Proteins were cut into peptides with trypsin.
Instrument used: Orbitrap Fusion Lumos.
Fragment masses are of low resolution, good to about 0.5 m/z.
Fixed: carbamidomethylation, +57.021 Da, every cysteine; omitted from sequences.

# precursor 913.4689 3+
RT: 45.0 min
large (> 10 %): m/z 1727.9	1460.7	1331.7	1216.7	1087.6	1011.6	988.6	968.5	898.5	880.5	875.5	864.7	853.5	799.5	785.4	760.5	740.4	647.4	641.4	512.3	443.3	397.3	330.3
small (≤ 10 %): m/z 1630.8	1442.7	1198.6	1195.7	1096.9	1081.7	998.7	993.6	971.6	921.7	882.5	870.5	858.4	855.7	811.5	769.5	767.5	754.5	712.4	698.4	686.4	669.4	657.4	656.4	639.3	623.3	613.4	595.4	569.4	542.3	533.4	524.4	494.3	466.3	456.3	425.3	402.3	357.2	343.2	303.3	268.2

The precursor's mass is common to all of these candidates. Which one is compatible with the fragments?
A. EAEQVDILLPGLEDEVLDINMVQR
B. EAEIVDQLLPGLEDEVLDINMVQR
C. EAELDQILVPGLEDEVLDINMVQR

B, that is, EAEIVDQLLPGLEDEVLDINMVQR. Matches among the b and y ions: 19 for A, 22 for B and 20 for C.

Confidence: high, 99%
Peak identities: 303.3: y2, 330.3: b3, 402.3: y3, 425.3: b4-H2O, 443.3: b4, 524.4: b5-H2O, 533.4: y4, 542.3: b5, 639.3: b6-H2O, 647.4: y5, 657.4: b6, 760.5: y6, 767.5: b7-H2O, 785.4: b7, 855.7: y15-H2O++, 858.4: y7-NH3, 864.7: y15++, 870.5: a8, 875.5: y7, 880.5: b8-H2O, 898.5: b8, 968.5: y17-H2O++, 971.6: y8-NH3, 988.6: y8, 993.6: b9-H2O, 1011.6: b9, 1087.6: y9, 1198.6: y10-H2O, 1216.7: y10, 1331.7: y11, 1442.7: y12-H2O, 1460.7: y12, 1630.8: y14, 1727.9: y15